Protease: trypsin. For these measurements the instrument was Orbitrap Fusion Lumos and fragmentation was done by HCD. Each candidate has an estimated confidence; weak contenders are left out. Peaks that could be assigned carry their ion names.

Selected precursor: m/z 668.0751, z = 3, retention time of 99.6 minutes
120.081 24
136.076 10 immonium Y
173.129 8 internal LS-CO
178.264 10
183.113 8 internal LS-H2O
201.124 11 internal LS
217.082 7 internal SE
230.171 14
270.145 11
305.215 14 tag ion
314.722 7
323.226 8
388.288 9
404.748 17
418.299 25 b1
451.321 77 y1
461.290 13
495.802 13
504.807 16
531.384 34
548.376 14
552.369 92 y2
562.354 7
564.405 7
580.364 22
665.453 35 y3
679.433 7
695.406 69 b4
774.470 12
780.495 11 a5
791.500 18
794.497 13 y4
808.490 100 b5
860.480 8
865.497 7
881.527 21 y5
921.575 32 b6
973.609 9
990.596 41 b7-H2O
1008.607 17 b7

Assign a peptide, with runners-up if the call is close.
[TMTpro]-IYGGILSLSEITK[TMTpro]
Estimated probability: 99%

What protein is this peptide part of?
Plasma kallikrein (Klkb1, P26262), residues 447 to 459.